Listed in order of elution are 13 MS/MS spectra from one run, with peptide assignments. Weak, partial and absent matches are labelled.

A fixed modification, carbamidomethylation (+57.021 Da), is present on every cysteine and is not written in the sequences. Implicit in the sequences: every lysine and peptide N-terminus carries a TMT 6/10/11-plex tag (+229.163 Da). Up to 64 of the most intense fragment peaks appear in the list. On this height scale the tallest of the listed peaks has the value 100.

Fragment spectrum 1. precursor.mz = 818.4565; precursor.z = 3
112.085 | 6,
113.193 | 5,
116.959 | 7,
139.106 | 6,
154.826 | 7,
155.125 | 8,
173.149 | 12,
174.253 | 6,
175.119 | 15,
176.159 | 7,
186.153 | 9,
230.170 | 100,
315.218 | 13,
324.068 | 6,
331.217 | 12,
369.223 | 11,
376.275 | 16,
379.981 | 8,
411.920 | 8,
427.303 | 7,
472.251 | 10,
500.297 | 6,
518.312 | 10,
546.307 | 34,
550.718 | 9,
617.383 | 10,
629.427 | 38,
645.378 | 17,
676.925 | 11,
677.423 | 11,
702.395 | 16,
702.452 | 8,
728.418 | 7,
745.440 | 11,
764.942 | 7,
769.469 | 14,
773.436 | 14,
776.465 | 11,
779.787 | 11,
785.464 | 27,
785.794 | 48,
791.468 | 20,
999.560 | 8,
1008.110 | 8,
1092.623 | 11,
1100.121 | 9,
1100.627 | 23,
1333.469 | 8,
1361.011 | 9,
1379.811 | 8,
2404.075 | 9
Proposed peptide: TSQVGAASAPAKES(+79.97)PRK selected as M+1
ID confidence: 90%
Chemical formula: C94[13C]12H182N26[15N]3O34P; Calculated mass: 2451.3455 Da; Intensity explained: 58%; Protein: Treacle protein (TCOF1, Q13428)
Annotation: 112.085 is immonium R-17; 230.170 is tag ion; 315.218 is y_3^2; 331.217 is b_1; 376.275 is y_1; 518.312 is a_3; 546.307 is b_3; 617.383 is a_4; 629.427 is y_3; 645.378 is b_4; 676.925 is y_8-98^2; 677.423 is y_8-98^2 iso1; 702.395 is b_5; 745.440 is a_6; 773.436 is b_6; 785.464 is precursor-98^3; 785.794 is precursor-98^3 iso1; 791.468 is y_11-98^2

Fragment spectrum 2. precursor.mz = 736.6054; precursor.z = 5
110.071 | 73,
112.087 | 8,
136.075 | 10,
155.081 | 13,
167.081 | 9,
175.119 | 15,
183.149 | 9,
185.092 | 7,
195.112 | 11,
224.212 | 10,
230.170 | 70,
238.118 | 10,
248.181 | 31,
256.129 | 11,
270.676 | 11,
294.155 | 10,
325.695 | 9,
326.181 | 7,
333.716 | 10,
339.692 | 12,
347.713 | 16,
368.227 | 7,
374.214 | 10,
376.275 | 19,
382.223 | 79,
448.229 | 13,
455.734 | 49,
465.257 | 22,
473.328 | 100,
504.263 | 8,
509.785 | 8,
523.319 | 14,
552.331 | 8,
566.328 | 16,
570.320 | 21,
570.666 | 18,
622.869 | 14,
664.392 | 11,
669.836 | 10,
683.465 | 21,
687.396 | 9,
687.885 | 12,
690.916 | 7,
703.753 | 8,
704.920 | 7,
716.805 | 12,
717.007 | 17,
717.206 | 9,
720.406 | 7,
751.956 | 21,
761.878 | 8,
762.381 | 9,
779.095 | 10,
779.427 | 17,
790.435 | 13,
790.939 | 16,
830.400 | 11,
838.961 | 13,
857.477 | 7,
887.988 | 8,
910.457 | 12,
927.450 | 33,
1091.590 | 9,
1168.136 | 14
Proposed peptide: GPRPGS(+79.97)PSALLPGPGRPPPPPTKPPETEAQR selected as M+2
ID confidence: 90%
Chemical formula: C155[13C]8H265N44[15N]2O48P; Calculated mass: 3675.9656 Da; Intensity explained: 39%; Protein: RNA pseudouridylate synthase domain-containing protein 1 (RPUSD1, Q9UJJ7)
Annotation: 112.087 is immonium R-17; 175.119 is y_1; 230.170 is tag ion; 238.118 is int. PSA-18; 256.129 is int. PSA; 270.676 is b_3^2; 347.713 is b_5^2; 374.214 is y_3; 382.223 is b_6-98^2; 465.257 is int. PGPGR; 509.785 is b_9-98^2; 523.319 is b_3-17; 566.328 is b_10-98^2; 622.869 is b_11-98^2; 779.095 is y_20^3; 779.427 is y_20^3 iso1; 790.435 is y_12^2; 790.939 is y_12^2 iso1; 830.400 is y_7; 838.961 is y_13^2; 927.450 is y_8; 1168.136 is y_20^2

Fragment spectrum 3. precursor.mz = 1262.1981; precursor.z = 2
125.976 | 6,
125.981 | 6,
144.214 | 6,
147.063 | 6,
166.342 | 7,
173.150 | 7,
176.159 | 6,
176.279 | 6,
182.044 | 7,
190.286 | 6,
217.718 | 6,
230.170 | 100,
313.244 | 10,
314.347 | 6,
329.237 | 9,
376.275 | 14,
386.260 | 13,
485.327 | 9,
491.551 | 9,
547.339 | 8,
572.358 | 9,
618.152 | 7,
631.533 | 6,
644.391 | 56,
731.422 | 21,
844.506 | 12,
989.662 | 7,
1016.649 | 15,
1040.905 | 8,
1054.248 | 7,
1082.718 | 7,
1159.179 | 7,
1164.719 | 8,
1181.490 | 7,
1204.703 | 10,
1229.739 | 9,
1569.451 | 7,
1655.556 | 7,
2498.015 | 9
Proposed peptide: VGVSSKPDSS(+79.97)PVLSPGNK selected as M+1
ID confidence: 65%
Other candidates: VGVSSKPDS(+79.97)SPVLSPGNK selected as M+1 (confidence 30%)
Protein: Misshapen-like kinase 1 (MINK1, Q8N4C8)
Annotation for the leading candidate: 230.170 is tag ion; 329.237 is b_1; 376.275 is y_1; 386.260 is b_2; 485.327 is b_3; 547.339 is y_3; 572.358 is b_4; 644.391 is y_4; 731.422 is y_5; 844.506 is y_6; 1016.649 is b_6

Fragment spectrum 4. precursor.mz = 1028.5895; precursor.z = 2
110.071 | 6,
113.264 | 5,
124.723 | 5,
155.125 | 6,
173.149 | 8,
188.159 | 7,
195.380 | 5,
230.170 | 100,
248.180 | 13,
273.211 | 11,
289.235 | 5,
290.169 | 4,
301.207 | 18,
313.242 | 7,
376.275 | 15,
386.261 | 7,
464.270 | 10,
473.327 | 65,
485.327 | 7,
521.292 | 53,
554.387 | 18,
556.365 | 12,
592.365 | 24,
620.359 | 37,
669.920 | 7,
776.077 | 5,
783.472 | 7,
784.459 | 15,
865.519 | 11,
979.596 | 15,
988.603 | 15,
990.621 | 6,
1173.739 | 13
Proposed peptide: AYGVPVKPMT(+79.97)PK selected as M+1
ID confidence: 99%
Chemical formula: C84[13C]12H159N17[15N]3O24PS; Calculated mass: 2054.1608 Da; Intensity explained: 72%; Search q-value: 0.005; Protein: Cyclin-dependent kinase 10 (CDK10, Q15131)
Annotation: 230.170 is tag ion; 273.211 is a_1; 301.207 is b_1; 376.275 is y_1; 464.270 is b_2; 473.327 is y_2; 521.292 is b_3; 554.387 is int. PVK; 556.365 is y_3-98; 592.365 is a_4; 620.359 is b_4; 784.459 is y_5-98; 1173.739 is b_7

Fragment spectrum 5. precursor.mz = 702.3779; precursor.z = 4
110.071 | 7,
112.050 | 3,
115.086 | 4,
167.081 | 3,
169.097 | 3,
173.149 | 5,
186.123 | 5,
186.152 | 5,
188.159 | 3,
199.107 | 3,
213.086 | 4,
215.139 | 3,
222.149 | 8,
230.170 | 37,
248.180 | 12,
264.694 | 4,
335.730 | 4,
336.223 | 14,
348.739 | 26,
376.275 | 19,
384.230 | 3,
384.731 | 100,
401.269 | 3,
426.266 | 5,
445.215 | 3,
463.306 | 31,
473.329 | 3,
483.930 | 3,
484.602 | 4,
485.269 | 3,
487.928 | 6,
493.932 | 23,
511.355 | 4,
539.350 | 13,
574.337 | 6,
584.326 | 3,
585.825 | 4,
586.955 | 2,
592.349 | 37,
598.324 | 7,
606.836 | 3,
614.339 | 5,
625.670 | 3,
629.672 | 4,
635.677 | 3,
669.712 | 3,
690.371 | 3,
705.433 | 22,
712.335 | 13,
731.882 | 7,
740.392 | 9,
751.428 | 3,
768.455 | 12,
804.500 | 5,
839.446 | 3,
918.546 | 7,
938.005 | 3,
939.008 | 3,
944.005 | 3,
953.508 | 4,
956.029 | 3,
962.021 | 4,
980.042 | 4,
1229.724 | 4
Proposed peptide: GRLPN(+0.98)NS(+79.97)SRPSTPTINVLESK
ID confidence: 90%
Chemical formula: C111[13C]8H203N32[15N]2O41P; Calculated mass: 2805.4792 Da; Intensity explained: 59%; Protein: Histone-lysine N-methyltransferase EZH2 (EZH2, Q15910)
Annotation: 199.107 is int. TP; 213.086 is int. PN(+0.98); 215.139 is int. TI; 222.149 is b_2^2; 230.170 is tag ion; 376.275 is y_1; 384.731 is b_5^2; 426.266 is b_2-17; 463.306 is y_2; 539.350 is b_3-17; 574.337 is y_3-18; 592.349 is y_3; 705.433 is y_4; 740.392 is b_12-98^2; 751.428 is b_5-17; 768.455 is b_5; 804.500 is y_5; 839.446 is b_14-98^2; 918.546 is y_6; 1229.724 is y_9

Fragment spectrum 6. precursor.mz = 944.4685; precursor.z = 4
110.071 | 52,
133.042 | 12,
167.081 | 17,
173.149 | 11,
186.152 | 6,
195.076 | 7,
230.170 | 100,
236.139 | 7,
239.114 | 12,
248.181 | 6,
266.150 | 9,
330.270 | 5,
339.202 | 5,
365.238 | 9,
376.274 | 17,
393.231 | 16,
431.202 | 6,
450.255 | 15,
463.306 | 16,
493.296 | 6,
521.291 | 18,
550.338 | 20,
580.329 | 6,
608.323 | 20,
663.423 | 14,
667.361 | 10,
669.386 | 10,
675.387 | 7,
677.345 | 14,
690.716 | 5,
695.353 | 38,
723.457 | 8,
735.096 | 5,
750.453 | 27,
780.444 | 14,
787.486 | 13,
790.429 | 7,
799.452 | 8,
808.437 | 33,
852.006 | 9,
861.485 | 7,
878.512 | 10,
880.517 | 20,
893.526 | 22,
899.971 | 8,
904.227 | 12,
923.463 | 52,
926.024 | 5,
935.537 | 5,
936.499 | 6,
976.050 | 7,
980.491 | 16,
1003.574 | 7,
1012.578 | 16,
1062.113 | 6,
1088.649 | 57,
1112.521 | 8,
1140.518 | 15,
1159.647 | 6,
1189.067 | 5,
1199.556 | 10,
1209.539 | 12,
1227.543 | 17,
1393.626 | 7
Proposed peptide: YGASSLN(+0.98)GCS(+79.97)PSPVHTM(+15.99)EQKPLQSLSSK
ID confidence: 90%
Chemical formula: C150[13C]12H264N38[15N]3O55PS2; Calculated mass: 3773.8614 Da; Intensity explained: 73%; Protein: Ankyrin repeat domain-containing protein 50 (ANKRD50, Q9ULJ7)
Annotation: 110.071 is immonium H; 133.042 is immonium C(cam); 230.170 is tag ion; 239.114 is int. HT; 339.202 is int. PLQ; 365.238 is a_1; 376.274 is y_1; 393.231 is b_1; 450.255 is b_2; 463.306 is y_2; 493.296 is a_3; 521.291 is b_3; 550.338 is y_3; 580.329 is a_4; 608.323 is b_4; 663.423 is y_4; 667.361 is a_5; 677.345 is b_5-18; 695.353 is b_5; 723.457 is y_9^2; 750.453 is y_5; 780.444 is a_6; 787.486 is y_10^2; 790.429 is b_6-18; 808.437 is b_6; 852.006 is y_11^2; 861.485 is y_6-17; 878.512 is y_6; 923.463 is b_7; 976.050 is y_13^2; 980.491 is b_8; 1088.649 is y_8; 1112.521 is a_9; 1140.518 is b_9; 1209.539 is b_10-98; 1393.626 is b_12-98

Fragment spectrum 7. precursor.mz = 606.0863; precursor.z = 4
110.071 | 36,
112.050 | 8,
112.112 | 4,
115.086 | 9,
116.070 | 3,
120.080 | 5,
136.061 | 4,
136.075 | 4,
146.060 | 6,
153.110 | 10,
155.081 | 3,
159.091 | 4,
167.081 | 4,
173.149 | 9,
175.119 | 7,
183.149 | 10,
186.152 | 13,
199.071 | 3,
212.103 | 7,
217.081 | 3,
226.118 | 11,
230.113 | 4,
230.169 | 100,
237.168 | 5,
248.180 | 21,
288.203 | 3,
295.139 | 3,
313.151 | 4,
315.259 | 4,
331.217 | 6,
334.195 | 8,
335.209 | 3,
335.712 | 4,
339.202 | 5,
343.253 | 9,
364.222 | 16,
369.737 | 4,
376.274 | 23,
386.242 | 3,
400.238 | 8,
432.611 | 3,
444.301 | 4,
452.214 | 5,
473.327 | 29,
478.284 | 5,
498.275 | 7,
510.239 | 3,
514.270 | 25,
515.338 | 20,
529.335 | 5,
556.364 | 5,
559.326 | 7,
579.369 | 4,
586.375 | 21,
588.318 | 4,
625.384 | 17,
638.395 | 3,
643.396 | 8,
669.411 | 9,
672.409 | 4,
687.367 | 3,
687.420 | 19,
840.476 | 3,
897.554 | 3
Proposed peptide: TIAATPIQTLPQSQST(+79.97)PK selected as M+1
ID confidence: 90%
Other candidates: TIAATPIQTLPQSQS(+79.97)TPK selected as M+1 (confidence 5%)
Chemical formula: C98[13C]8H181N24[15N]2O35P; Calculated mass: 2419.3129 Da; Intensity explained: 43%; Protein: POU domain, class 2, transcription factor 1 (POU2F1, P14859)
Annotation for the leading candidate: 230.169 is tag ion; 237.168 is y_2^2; 295.139 is int. PQS-18; 313.151 is int. PQS; 331.217 is b_1; 339.202 is int. PIQ; 376.274 is y_1; 444.301 is b_2; 473.327 is y_2; 515.338 is b_3; 556.364 is y_3-98; 586.375 is b_4; 643.396 is y_4-98; 669.411 is b_5-18; 687.420 is b_5; 897.554 is b_7

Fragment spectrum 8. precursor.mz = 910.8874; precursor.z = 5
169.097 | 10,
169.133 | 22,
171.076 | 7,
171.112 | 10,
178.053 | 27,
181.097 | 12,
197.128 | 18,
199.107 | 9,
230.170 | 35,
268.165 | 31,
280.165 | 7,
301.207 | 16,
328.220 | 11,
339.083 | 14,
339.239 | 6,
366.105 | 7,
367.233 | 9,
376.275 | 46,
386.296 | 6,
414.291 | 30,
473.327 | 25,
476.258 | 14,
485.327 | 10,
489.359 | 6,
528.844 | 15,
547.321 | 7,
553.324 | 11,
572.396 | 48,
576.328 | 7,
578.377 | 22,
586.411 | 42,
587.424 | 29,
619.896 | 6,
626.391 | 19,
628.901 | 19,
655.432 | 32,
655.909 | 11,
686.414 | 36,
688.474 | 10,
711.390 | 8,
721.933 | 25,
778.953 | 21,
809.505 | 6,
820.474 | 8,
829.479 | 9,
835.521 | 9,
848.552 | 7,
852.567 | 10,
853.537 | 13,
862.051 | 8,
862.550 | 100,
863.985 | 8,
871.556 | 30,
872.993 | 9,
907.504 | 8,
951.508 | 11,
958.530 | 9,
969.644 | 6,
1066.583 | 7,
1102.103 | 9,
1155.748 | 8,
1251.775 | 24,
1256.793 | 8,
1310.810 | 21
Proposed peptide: TKPLASVTN(+0.98)ANTSSTQAAPVAVTTPTVSSGQATPT(+79.97)SPIK
ID confidence: 90%
Chemical formula: C185[13C]12H333N47[15N]3O69P; Calculated mass: 4549.4137 Da; Intensity explained: 46%; Protein: Protein phosphatase 1 regulatory subunit 12A (PPP1R12A, O14974)
Annotation: 230.170 is tag ion; 268.165 is int. APV; 328.220 is y_4-18^2; 366.105 is int. PT(+79.97)S; 367.233 is int. PVAV; 376.275 is y_1; 476.258 is y_6^2; 485.327 is b_5^2; 489.359 is y_2; 528.844 is b_6^2; 578.377 is b_7^2; 586.411 is y_3; 619.896 is b_8-18^2; 628.901 is b_8^2; 655.432 is y_4-18; 686.414 is b_9^2; 688.474 is b_2; 721.933 is b_10^2; 778.953 is b_11^2; 820.474 is b_12-18^2; 829.479 is b_12^2; 853.537 is y_6-98; 863.985 is b_13-18^2; 872.993 is b_13^2; 907.504 is b_14-18^2; 951.508 is y_6; 969.644 is b_5; 1066.583 is b_17^2; 1102.103 is b_18^2; 1155.748 is b_7; 1256.793 is b_8

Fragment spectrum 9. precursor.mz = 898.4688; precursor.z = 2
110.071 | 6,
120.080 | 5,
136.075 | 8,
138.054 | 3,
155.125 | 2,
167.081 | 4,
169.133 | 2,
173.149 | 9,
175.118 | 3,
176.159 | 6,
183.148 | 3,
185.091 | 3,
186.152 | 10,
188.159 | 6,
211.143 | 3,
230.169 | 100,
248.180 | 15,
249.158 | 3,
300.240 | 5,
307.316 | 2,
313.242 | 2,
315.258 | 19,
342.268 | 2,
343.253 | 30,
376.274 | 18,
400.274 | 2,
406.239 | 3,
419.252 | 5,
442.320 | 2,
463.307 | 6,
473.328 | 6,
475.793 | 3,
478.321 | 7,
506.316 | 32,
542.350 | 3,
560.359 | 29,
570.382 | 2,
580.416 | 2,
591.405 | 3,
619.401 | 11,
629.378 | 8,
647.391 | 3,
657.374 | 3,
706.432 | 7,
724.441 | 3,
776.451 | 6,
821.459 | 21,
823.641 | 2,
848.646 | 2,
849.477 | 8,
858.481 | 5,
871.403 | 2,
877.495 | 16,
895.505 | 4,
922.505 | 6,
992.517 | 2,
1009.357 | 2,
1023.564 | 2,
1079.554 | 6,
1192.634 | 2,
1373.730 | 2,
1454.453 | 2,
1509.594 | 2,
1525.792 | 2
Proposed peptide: IYIS(+79.97)N(+0.98)TFSPSK
ID confidence: 85%
Chemical formula: C74[13C]8H129N14[15N]2O26P; Calculated mass: 1794.9211 Da; Intensity explained: 66%; Protein: SWI/SNF-related matrix-associated actin-dependent regulator of chromatin subfamily D member 2 (SMARCD2, Q92925)
Annotation: 120.080 is immonium F; 136.075 is immonium Y; 167.081 is int. SP-18; 185.091 is int. SP; 230.169 is tag ion; 315.258 is a_1; 343.253 is b_1; 376.274 is y_1; 463.307 is y_2; 478.321 is a_2; 506.316 is b_2; 542.350 is y_3-18; 560.359 is y_3; 591.405 is a_3; 619.401 is b_3; 629.378 is y_4-18; 647.391 is y_4; 776.451 is y_5-18; 849.477 is precursor-98^2; 877.495 is y_6-18; 895.505 is y_6; 992.517 is y_7-18; 1079.554 is y_8-98; 1192.634 is y_9-98

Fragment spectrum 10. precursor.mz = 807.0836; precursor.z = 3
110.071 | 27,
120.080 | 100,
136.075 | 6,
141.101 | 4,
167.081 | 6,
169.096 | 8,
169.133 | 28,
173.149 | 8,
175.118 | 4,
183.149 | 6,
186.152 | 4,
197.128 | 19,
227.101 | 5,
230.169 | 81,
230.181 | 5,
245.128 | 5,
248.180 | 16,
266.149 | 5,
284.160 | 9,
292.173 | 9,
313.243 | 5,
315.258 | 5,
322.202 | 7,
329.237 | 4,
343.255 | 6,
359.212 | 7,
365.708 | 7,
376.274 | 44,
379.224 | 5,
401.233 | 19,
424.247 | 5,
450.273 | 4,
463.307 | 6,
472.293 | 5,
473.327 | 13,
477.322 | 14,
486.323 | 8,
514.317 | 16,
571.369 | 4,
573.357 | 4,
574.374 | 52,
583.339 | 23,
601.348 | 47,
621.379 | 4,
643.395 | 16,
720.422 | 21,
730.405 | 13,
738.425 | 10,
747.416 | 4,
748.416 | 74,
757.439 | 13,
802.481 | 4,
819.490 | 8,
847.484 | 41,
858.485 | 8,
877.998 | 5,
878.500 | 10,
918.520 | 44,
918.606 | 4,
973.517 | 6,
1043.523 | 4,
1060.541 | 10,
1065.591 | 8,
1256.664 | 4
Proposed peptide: GNISFVAFPVSNTNS(+79.97)PTK selected as M+1
ID confidence: 98%
Chemical formula: C100[13C]8H171N24[15N]2O34P; Calculated mass: 2417.2398 Da; Intensity explained: 75%; Protein: Transcription factor Dp-2 (TFDP2, Q14188)
Annotation: 120.080 is immonium F; 169.133 is int. PV-28; 197.128 is int. PV; 230.169 is tag ion; 245.128 is int. FP; 266.149 is int. PVS-18; 284.160 is int. PVS; 322.202 is y_4-98^2; 376.274 is y_1; 379.224 is y_5-98^2; 401.233 is b_2; 477.322 is y_2; 486.323 is a_3; 514.317 is b_3; 573.357 is a_4; 574.374 is y_3; 583.339 is b_4-18; 601.348 is b_4; 643.395 is y_4-98; 720.422 is a_5; 730.405 is b_5-18; 748.416 is b_5; 757.439 is y_5-98; 819.490 is a_6; 847.484 is b_6; 858.485 is y_6-98; 918.520 is b_7; 1065.591 is b_8

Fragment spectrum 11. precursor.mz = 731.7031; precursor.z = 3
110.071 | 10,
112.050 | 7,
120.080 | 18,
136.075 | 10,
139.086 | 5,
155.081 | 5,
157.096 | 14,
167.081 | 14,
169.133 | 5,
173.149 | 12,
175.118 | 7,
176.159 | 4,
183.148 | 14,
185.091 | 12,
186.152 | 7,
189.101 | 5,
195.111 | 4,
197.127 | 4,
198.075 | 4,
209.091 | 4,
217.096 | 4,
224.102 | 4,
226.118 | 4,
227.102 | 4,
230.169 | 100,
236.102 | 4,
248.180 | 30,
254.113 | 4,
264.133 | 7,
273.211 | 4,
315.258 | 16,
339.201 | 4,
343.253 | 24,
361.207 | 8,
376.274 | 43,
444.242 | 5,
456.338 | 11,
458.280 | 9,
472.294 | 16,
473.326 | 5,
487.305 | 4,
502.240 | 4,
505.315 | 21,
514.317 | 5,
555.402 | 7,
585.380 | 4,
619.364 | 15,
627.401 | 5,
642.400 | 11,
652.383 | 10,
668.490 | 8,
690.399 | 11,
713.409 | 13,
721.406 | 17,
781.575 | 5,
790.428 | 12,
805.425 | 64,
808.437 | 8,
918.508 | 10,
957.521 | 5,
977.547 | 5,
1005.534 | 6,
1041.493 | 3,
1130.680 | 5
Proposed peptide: IEFADLSPSPSS(+79.97)FEK selected as M+1
ID confidence: 90%
Other candidates: IEFADLSPSPS(+79.97)SFEK selected as M+1 (confidence 5%)
Chemical formula: C91[13C]8H153N18[15N]2O33P; Calculated mass: 2191.0856 Da; Intensity explained: 61%; Protein: FYVE, RhoGEF and PH domain-containing protein 6 (FGD6, Q6ZV73)
Annotation for the leading candidate: 120.080 is immonium F; 157.096 is int. SP-28; 167.081 is int. SP-18; 185.091 is int. SP; 230.169 is tag ion; 315.258 is a_1; 343.253 is b_1; 361.207 is y_4-98^2; 376.274 is y_1; 472.294 is b_2; 487.305 is y_2-18; 502.240 is y_6^2; 505.315 is y_2; 619.364 is b_3; 652.383 is y_3; 690.399 is b_4; 721.406 is y_4-98; 805.425 is b_5; 808.437 is y_5-98; 918.508 is b_6; 977.547 is a_7; 1005.534 is b_7

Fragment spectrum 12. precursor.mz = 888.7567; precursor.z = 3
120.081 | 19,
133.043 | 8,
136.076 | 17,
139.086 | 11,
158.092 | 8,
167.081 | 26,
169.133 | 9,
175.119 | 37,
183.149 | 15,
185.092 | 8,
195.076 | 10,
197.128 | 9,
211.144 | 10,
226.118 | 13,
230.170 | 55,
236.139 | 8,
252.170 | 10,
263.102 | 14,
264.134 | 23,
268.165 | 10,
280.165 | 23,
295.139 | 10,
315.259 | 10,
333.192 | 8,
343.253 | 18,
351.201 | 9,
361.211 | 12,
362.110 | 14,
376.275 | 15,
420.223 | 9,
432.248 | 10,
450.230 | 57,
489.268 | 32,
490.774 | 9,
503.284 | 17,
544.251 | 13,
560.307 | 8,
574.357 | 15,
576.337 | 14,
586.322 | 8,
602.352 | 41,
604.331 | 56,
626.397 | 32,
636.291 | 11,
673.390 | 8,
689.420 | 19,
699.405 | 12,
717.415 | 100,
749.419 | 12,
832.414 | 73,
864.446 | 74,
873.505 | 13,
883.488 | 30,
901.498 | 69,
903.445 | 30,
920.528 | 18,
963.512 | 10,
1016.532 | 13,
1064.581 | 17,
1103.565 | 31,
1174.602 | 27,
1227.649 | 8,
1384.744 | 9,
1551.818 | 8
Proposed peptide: MAGIFDVNTCYGSPQS(+79.97)PQLIR selected as M+1
ID confidence: 95%
Chemical formula: C110[13C]4H181N29[15N]O37PS2; Calculated mass: 2662.2488 Da; Intensity explained: 34%; Protein: Nucleoporin NDC1 (NDC1, Q9BTX1)
Annotation: 120.081 is immonium F; 133.043 is immonium C(cam); 136.076 is immonium Y; 158.092 is y_1-17; 175.119 is y_1; 230.170 is tag ion; 361.211 is b_1; 432.248 is b_2; 489.268 is b_3; 574.357 is a_4; 602.352 is b_4; 626.397 is y_5; 749.419 is b_5; 864.446 is b_6; 903.445 is y_7-18; 920.528 is y_8-98; 963.512 is b_7; 1064.581 is y_10-98; 1227.649 is y_11-98

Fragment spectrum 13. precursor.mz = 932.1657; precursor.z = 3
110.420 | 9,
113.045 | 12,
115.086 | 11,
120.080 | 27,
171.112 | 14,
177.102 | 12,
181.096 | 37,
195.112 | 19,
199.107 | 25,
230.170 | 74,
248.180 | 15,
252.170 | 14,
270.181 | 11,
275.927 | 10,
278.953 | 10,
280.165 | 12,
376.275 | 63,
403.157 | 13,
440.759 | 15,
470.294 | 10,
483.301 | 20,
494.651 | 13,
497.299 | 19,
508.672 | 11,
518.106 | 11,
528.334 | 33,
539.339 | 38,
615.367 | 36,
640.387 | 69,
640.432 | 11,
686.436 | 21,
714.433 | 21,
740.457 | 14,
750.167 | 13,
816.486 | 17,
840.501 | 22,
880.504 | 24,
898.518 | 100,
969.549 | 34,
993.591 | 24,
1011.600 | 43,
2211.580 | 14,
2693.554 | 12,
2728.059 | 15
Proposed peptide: LGQSVT(+79.97)TIPTVGFNVETVTYK selected as M+2
ID confidence: 45%
Other candidates: LGQSVTT(+79.97)IPTVGFNVETVTYK selected as M+2 (confidence 40%); LGQSVT(+79.97)TIPTVGFN(+0.98)VETVTYK selected as M+1 (confidence 10%)
Protein: ADP-ribosylation factor 6 (ARF6, P62330)
Annotation for the leading candidate: 120.080 is immonium F; 171.112 is int. PT-28; 181.096 is int. PT-18; 199.107 is int. PT; 230.170 is tag ion; 376.275 is y_1; 528.334 is b_3; 539.339 is y_2; 615.367 is b_4; 640.387 is y_3; 686.436 is a_5; 714.433 is b_5; 840.501 is y_5; 898.518 is b_7-98; 969.549 is y_6; 1011.600 is b_8-98

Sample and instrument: In terms of species, the sample is from Homo sapiens. The proteins underwent trypsin digestion. Spectra from Q Exactive.